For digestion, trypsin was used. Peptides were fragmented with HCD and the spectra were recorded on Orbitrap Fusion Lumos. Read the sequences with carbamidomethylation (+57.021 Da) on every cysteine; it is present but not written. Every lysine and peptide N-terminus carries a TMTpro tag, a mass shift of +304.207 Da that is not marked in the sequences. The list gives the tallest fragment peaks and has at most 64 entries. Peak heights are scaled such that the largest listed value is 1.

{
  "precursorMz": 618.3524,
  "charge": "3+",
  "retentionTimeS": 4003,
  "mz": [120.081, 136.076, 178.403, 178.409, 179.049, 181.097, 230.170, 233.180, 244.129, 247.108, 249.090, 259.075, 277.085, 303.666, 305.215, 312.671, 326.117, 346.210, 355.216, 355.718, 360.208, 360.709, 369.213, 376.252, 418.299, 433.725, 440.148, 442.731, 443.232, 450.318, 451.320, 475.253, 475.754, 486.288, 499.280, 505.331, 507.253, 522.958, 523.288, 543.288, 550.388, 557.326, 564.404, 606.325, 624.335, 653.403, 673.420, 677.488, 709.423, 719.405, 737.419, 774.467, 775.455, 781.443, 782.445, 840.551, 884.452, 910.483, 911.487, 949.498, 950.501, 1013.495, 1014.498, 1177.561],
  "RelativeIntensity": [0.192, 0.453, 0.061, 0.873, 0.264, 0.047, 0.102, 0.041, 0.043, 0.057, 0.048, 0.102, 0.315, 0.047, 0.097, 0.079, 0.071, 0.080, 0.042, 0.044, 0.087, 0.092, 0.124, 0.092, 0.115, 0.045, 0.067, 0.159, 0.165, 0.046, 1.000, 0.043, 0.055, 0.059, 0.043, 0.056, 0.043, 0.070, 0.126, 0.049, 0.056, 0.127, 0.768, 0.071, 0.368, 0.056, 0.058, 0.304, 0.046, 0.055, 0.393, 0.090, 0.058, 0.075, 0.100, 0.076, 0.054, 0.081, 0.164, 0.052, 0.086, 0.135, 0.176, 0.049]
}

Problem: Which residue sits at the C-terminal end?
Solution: K, lysine.

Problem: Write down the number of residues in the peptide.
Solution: Peptide length = 10 residues.

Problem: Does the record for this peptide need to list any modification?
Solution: Yes, it is modified: oxidation on M2 and oxidation on M5.

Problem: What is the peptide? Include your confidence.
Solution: AM[+15.9949]TLM[+15.9949]EYLIK
Match confidence: 0.99
Could also be: none found

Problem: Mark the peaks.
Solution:
ion	m/z
y1	451.320
y2	564.404
y3	677.488
y4	840.551
b1	376.252
b2	523.288
b3	624.335
b4	737.419
b5	884.452
b6	1013.495
b3-H2O	606.325
b4-CH4SO	673.420
b4-H2O	719.405
b6-CH4SO	949.498
a4	709.423
int. M[+15.9949]T	249.090
int. M[+15.9949]E-H2O	259.075
int. M[+15.9949]E	277.085
int. M[+15.9949]EY	440.148
Y immonium	136.076
cleaved tag	305.215

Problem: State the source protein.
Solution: Epsin-1 (EPN1, Q9Y6I3), residues 77 to 86.